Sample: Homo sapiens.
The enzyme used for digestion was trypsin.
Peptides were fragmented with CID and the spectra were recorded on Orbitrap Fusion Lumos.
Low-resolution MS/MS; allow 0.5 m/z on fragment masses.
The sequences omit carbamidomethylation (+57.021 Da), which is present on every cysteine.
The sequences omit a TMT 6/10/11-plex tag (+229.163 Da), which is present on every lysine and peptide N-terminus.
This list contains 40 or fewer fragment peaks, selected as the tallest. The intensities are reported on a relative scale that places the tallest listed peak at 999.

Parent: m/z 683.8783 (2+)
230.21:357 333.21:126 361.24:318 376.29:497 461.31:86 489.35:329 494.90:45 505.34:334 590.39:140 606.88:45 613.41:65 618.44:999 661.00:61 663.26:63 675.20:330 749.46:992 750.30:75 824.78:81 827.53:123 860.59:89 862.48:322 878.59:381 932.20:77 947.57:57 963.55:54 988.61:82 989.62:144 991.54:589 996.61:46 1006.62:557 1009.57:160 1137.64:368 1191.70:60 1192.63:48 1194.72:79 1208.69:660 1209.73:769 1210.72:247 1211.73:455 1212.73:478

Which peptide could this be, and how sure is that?
MQEMLEK [almost certain, 99%]

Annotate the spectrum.
376.29 y1
505.34 y2
618.44 y3
749.46 y4
878.59 y5
1006.62 y6
361.24 b1
489.35 b2
862.48 b5
991.54 b6
860.59 y5-H2O
988.61 y6-H2O
989.62 y6-NH3
494.90 y6-H2O(2+)
333.21 a1
461.31 a2
590.39 a3
963.55 a6
675.20 prec-H2O(2+)
750.30 y4 iso1